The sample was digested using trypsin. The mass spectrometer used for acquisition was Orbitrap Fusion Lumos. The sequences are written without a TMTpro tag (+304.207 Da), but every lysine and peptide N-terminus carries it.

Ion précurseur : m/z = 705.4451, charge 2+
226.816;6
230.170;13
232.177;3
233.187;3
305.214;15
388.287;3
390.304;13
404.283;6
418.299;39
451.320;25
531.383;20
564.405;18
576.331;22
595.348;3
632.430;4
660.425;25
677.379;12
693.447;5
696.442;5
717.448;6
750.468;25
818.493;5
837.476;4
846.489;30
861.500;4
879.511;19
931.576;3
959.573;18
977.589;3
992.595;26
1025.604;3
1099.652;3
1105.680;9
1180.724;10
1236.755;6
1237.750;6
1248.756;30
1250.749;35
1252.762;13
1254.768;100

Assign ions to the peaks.
* 451.32 = y1
* 564.41 = y2
* 693.45 = y3
* 750.47 = y4
* 879.51 = y5
* 992.60 = y6
* 418.30 = b1
* 531.38 = b2
* 660.43 = b3
* 717.45 = b4
* 846.49 = b5
* 959.57 = b6
* 861.50 = y5-H2O
* 390.30 = a1
* 632.43 = a3
* 818.49 = a5
* 931.58 = a6
* 696.44 = precursor-H2O++
* 305.21 = intact tag

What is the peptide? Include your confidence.
LLEGELK
Estimated probability: 99%

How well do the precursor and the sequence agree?
The error is -2.1 ppm, given a calculated m/z of 705.4466.

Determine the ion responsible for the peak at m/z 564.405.
m/z 564.405 corresponds to y2, i.e. the last 2 residues (LK), charge 1+.

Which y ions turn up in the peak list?
y1, y2, y3, y4, y5 and y6.

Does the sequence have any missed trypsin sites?
None present.